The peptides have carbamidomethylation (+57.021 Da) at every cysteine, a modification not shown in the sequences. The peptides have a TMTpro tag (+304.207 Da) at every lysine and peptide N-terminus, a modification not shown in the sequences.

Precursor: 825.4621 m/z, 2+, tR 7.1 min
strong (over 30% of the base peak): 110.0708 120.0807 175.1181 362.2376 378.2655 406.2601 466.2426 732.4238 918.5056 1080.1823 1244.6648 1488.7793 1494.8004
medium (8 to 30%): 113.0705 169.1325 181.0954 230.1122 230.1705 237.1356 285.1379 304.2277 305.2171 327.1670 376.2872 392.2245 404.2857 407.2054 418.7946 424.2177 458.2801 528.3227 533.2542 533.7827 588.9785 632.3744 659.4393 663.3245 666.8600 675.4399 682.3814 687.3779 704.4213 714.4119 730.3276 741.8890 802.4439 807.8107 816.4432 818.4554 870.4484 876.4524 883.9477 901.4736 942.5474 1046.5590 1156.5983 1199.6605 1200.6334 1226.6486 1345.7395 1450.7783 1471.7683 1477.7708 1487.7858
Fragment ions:
175.1181  y1 +R
466.2426  y4 +SGF
918.5056  y8
1046.5590  y9 +Q
1244.6648  y11 +PT
406.2601  b1 +T
732.4238  b4 +PTQ
942.5474  b6 +PL
901.4736  y8-NH3
1226.6486  y11-H2O
714.4119  b4-H2O
378.2655  a1
704.4213  a4
816.4432  p-H2O²⁺
327.1670  int PTQ
424.2177  int PTQP
120.0807  F immonium
Peptide: TPTQPLLESGFR
Assignment confidence: 99%
Mods: only the fixed ones; Monoisotopic mass: 1648.9109 Da; Matched intensity: 40%; Bond coverage: 6 of 11; Species: Homo sapiens

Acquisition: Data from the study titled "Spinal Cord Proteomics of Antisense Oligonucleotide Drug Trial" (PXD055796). Sample origin: Homo sapiens. Experimental condition: run type: fraction series; material: spinal cord tissue; extract: high-pH reversed-phase peptide fraction; fraction: 86. The sample was digested using trypsin. Instrument = Orbitrap Astral; fragmentation = HCD.